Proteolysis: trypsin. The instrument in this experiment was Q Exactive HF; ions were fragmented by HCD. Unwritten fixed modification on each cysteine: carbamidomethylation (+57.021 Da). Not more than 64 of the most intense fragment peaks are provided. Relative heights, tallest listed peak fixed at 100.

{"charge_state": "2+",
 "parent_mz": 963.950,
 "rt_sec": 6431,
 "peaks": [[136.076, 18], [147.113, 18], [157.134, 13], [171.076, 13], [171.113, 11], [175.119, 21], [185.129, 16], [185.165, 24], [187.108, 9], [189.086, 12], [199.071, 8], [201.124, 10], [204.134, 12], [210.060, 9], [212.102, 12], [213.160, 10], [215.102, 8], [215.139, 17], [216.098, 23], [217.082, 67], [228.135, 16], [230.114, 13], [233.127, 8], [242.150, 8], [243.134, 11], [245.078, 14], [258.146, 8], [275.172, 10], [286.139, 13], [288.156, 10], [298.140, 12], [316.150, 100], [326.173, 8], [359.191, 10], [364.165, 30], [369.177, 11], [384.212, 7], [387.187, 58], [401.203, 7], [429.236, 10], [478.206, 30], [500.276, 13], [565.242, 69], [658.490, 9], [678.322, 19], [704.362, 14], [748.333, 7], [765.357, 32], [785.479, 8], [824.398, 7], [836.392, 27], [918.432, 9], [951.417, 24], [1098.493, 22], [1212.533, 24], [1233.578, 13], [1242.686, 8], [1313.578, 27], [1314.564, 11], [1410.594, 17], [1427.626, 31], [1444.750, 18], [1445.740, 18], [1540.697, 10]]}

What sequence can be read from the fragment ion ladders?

Precursor at m/z 963.950 and 2+, hence neutral mass 1925.885 Da.

y ions: C-terminus first, starting mass water plus a proton (19.018):
y1 147.113: +128.095 = K
y2 204.134: +57.021 = G
y3 364.165: +160.031 = C(+57.02)
y4 478.206: +114.041 = N
y5 565.242: +87.036 = S
y6 678.322: +113.080 = L/I
y7 765.357: +87.035 = S
y8 836.392: +71.035 = A
y9 951.417: +115.025 = D
y10 1098.493: +147.076 = F
y11 1212.533: +114.040 = N
y12 1313.578: +101.045 = T
y13 1427.626: +114.048 = N
y14 1540.697: +113.071 = L/I
Last y ion to MH+: 386.20 = an unresolved gap

b series, N-terminal end first, starting from the mass of a proton (1.007):
b2 217.082: +216.075 = a gap (could be D + T, or E + S, in either order)
b3 316.150: +99.068 = V
b4 387.187: +71.037 = A
b5 500.276: +113.089 = L/I

So far the sequence reads <216.075>VALNTNFDASLSNCGK, with masses in place of the unread parts. L stands for leucine or isoleucine, which have the same mass.

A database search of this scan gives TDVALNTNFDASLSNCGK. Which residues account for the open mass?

Gap 216.075 -> TD (216.075)
Total: 1925.879 Da calculated, 1925.885 Da from the precursor.

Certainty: very strong
Peak annotations: 147.113 -> y(1) | 157.134 -> internal AL-CO | 171.113 -> internal VA | 185.129 -> internal AL | 187.108 -> y(2)-NH3 | 189.086 -> a(2) | 199.071 -> b(2)-H2O | 201.124 -> internal SL | 204.134 -> y(2) | 215.102 -> internal DV | 216.098 -> internal NT | 217.082 -> b(2) | 228.135 -> internal LN | 286.139 -> internal DVA | 288.156 -> a(3) | 298.140 -> b(3)-H2O | 316.150 -> b(3) | 359.191 -> a(4) | 364.165 -> y(3) | 369.177 -> b(4)-H2O | 387.187 -> b(4) | 478.206 -> y(4) | 500.276 -> b(5) | 565.242 -> y(5) | 678.322 -> y(6) | 748.333 -> y(7)-NH3 | 765.357 -> y(7) | 836.392 -> y(8) | 951.417 -> y(9) | 1098.493 -> y(10) | 1212.533 -> y(11) | 1313.578 -> y(12) | 1410.594 -> y(13)-NH3 | 1427.626 -> y(13) | 1540.697 -> y(14)